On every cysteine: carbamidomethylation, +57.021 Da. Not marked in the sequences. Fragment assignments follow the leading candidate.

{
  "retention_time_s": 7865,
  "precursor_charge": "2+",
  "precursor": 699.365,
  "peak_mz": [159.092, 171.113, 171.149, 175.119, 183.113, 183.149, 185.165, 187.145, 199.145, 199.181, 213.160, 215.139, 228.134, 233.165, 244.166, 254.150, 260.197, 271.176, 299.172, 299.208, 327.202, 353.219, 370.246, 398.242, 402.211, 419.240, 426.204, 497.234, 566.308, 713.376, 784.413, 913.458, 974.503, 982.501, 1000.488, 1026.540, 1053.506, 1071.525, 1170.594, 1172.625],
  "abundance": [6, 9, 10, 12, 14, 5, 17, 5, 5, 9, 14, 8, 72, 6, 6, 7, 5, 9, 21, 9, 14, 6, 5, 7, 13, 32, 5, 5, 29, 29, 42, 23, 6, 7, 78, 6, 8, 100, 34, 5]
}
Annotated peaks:
171.113  AV internal
171.149  VV-28 internal
175.119  y(1)
199.145  VV internal
228.134  b(3)
299.208  a(4)
327.202  b(4)
370.246  a(5)
398.242  b(5)
402.211  y(3)-17
419.240  y(3)
566.308  y(4)
713.376  y(5)
784.413  y(6)
913.458  y(7)
1000.488  y(8)
1053.506  y(9)-18
1071.525  y(9)
1170.594  y(10)
Peptide call: GAVVASEAFFPFR [99%]
Calculated mass: 1396.7139 Da | Share of listed intensity explained: 76% | Bonds covered: 9 of 12 | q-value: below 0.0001 | Protein's organism: Aquifex aeolicus | Neutral mass: 1396.715 Da | Residues the ladder does not order: G1-V3, P11-F12

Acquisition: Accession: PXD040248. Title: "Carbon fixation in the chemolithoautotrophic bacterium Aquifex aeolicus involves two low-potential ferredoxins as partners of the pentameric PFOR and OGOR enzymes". Derived from Aquifex aeolicus. The sample: strain: VF5; material: cells; medium: SME mineral medium with thiosulfate under H2/CO2; time: late exponential phase; extract: total protein extract (5% SDS), S-Trap digestion. Enzymatic digestion was performed using trypsin. Fragmentation by HCD; spectra measured on Q Exactive.